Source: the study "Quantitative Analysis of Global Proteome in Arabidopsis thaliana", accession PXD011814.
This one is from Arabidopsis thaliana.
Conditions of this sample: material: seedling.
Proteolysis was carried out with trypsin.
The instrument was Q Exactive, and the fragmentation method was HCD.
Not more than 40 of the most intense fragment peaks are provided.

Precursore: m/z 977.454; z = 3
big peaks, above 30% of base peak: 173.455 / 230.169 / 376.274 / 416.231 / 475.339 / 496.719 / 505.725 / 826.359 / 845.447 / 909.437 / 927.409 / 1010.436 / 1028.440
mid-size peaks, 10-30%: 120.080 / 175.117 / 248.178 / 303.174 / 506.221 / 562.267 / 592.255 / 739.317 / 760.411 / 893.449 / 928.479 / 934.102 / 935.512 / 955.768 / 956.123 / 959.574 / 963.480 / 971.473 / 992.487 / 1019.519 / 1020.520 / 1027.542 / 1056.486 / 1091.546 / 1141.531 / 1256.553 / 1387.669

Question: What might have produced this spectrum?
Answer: [+229.1629]-C[+57.0215]SDFSTTIDSSLTMVM[+15.9949]GDDM[+15.9949]VK[+229.1629] - 90%

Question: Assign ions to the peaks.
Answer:
immonium F	120.08
tag ion	230.17
y3-NH3^2	303.17
y1	376.27
y2	475.34
b3	592.26
b4	739.32
b5	826.36
y6-CH4SO	845.45
y6	909.44
b6	927.41
y7-CH4SO	992.49
b7-H2O	1010.44
b7	1028.44
y7	1056.49
y8-CH4SO	1091.55
b8	1141.53
b9	1256.55
y10	1387.67

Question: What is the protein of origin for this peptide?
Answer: Glyceraldehyde-3-phosphate dehydrogenase GAPA1, chloroplastic (GAPA1, P25856), residues 348 to 369; the same sequence is also encoded elsewhere (other genes: 2).

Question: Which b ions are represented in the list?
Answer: b3, b4, b5, b6, b7, b8 and b9.